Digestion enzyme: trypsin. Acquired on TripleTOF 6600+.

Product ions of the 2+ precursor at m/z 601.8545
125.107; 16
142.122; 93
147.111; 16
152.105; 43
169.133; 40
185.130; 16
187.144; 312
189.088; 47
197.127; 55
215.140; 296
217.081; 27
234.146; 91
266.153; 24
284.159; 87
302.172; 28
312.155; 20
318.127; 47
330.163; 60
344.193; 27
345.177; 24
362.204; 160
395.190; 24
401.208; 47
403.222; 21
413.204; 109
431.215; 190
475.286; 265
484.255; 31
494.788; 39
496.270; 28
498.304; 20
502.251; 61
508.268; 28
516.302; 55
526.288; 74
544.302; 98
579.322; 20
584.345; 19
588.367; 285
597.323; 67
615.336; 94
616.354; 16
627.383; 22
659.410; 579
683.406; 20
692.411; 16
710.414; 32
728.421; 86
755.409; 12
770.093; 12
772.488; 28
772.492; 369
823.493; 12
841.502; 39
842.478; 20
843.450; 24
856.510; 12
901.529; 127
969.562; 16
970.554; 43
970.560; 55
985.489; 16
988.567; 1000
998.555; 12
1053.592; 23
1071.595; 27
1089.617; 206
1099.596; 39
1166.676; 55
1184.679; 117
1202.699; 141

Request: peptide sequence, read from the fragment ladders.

A precursor at m/z 601.8545 with charge 2+ means a neutral mass of 1201.694 Da.

y series, read from the C-terminus, starting from water plus a proton (19.018):
y1 147.111: +128.093 = K
y2 234.146: +87.035 = S
y3 362.204: +128.058 = Q
y4 475.286: +113.082 = L/I
y5 588.367: +113.081 = L/I
y6 659.410: +71.043 = A
y7 772.492: +113.082 = L/I
y8 901.529: +129.037 = E
y9 988.567: +87.038 = S
y10 1089.617: +101.050 = T
MH+ minus the last y ion: 113.08 = L/I

b ladder, read from the N-terminal end, beginning with a proton (1.007):
b2 215.140: +214.133 = perhaps L/I + T (order unknown)
b3 302.172: +87.032 = S
b4 431.215: +129.043 = E
b5 544.302: +113.087 = L/I
b6 615.336: +71.034 = A
b7 728.421: +113.085 = L/I
b8 841.502: +113.081 = L/I
b9 969.562: +128.060 = Q
(MH+ - H2O) less the final b ion: 215.13 = perhaps K + S (order unknown)

The matching peptide is LTSELAIIQSK; 1201.692 Da is its calculated mass. The steps do not tell L from I, so the letters chosen there are not shown by the ladders.

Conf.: confident, 99%
Explained peaks:
147.11,y1
185.13,LA internal
187.14,a2
189.09,TS internal
197.13,b2-H2O
215.14,b2
217.08,SE internal
234.15,y2
284.16,b3-H2O
302.17,b3
318.13,TSE internal
344.19,y3-H2O
345.18,y3-NH3
362.20,y3
403.22,a4
413.20,b4-H2O
431.22,b4
475.29,y4
494.79,y9++
516.30,a5
526.29,b5-H2O
544.30,b5
588.37,y5
597.32,b6-H2O
615.34,b6
659.41,y6
710.41,b7-H2O
728.42,b7
772.49,y7
823.49,b8-H2O
841.50,b8
901.53,y8
969.56,b9
970.55,y9-H2O
988.57,y9
1071.60,y10-H2O
1089.62,y10
1202.70,p